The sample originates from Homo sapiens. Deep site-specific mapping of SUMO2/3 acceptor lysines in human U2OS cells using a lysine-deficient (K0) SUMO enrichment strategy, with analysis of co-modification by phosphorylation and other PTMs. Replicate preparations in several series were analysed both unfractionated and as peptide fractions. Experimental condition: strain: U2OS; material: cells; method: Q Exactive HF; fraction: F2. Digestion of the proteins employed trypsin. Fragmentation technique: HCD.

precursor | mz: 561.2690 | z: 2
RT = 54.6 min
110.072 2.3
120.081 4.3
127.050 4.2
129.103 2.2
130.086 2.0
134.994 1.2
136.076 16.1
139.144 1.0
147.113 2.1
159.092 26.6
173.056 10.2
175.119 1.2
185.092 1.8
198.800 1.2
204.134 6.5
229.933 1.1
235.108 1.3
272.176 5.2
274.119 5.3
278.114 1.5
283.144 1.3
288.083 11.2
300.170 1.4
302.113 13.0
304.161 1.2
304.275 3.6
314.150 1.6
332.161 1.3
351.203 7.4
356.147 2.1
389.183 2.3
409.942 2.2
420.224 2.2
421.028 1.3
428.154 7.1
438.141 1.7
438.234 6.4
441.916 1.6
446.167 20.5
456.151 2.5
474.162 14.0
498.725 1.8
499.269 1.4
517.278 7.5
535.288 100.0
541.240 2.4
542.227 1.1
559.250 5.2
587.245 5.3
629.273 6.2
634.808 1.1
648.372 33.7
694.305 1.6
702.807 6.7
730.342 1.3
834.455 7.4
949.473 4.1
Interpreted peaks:
| m/z | ion |
|---|---|
| 535.288 | y5 |
| 648.372 | y6 |
| 159.092 | imm(W) |
| 446.167 | a4 |
| 474.162 | b4 |
| 302.113 | int(DW) |
| 288.083 | b3 |
| 173.056 | b2 |
| 517.278 | y5-18 |
| 834.455 | y7 |
| 351.203 | y3 |
| 204.134 | y2 |
| 438.234 | y4 |
| 587.245 | b5 |
| 274.119 | int(DW-28) |
| 559.250 | a5 |
| 272.176 | int(WI-28) |
| 120.081 | imm(F) |
| 949.473 | y8 |
| 456.151 | b4-18 |
| 389.183 | int(PSFG) |
| 129.103 | y1-18 |
| 420.224 | y4-18 |
| 147.113 | y1 |
| 130.086 | y1-17 |
| 185.092 | int(PS) |
| 314.150 | int(PSF-18) |
| 300.170 | int(WI) |
| 332.161 | int(PSF) |
| 235.108 | int(SF) |
Sequence: GDDWIPSFGK
Certainty: firm, 99%
Mods: none; Error: +4.0 ppm; Share of listed intensity explained: 81%; Bond coverage: 8 of 9; Protein match: Zinc finger protein 548 (ZNF548, Q8NEK5); Species: Homo sapiens; Observed mass: 1120.523 Da